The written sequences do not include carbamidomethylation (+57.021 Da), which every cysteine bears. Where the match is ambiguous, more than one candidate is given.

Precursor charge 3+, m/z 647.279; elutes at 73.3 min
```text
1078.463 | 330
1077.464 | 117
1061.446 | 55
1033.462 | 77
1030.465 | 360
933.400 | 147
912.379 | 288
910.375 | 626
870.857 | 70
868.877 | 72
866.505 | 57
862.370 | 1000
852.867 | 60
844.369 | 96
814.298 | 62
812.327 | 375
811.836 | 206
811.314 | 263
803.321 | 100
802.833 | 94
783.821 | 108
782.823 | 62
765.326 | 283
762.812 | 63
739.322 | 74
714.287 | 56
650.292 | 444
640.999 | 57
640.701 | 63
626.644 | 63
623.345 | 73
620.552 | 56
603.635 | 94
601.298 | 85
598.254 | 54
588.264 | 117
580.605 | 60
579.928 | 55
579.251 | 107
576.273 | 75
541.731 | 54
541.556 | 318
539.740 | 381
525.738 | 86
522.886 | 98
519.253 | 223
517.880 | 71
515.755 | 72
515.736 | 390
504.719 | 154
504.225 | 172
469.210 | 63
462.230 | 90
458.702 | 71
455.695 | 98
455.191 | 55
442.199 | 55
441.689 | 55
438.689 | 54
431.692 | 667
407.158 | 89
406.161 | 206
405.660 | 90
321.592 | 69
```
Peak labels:
539.740	y9++
588.264	y10++ +P
765.326	b6
862.370	b7 +P
431.692	b7++
1078.463	b9 +TD
601.298	y5-NH3
1061.446	y9-NH3
579.251	y10-H2O++
504.225	b4-NH3
844.369	b7-H2O
Peptide call: RSYNDEPTDDELDDQK
Confidence: 60%
Not ruled out: another sequence or form 40%
Neutral mass: 1938.815 Da

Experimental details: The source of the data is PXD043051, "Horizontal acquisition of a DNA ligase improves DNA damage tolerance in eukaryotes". The analysed material came from Adineta vaga. Sample conditions: material: whole animal soluble protein extract. Proteins were proteolysed with trypsin. Acquired on timsTOF Pro.